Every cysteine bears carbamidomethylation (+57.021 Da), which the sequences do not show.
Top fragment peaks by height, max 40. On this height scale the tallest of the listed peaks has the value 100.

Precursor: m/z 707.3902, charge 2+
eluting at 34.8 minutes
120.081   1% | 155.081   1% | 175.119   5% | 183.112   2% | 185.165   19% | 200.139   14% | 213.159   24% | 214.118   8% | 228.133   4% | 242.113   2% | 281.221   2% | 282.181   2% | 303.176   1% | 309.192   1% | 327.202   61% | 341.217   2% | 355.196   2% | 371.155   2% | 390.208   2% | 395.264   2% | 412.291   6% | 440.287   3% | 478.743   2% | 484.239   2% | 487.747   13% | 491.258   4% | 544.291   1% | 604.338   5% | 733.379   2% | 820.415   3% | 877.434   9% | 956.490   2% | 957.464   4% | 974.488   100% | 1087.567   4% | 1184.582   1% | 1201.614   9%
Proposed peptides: {"IVNIPGSEITSQR": 0.50, "IVNLPGSEITSQR": 0.50}
Fragment assignments for the first candidate:
internal PG 155.081
y1+ 175.119
a2+ 185.165
internal NI-CO 200.139
b2+ 213.159
internal VN 214.118
internal NI 228.133
internal PGS 242.113
y2+ 303.176
b3-H2O+ 309.192
b3+ 327.202
internal IPGS 355.196
internal PGSE 371.155
y3+ 390.208
a4+ 412.291
b4+ 440.287
y9-H2O++ 478.743
internal PGSEI 484.239
y9++ 487.747
y4+ 491.258
y10++ 544.291
y5+ 604.338
y6+ 733.379
y7+ 820.415
y8+ 877.434
y9-NH3+ 957.464
y9+ 974.488
y10+ 1087.567
y11-NH3+ 1184.582
y11+ 1201.614

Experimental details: The protease used was trypsin. Recorded with HCD fragmentation (instrument: Q Exactive).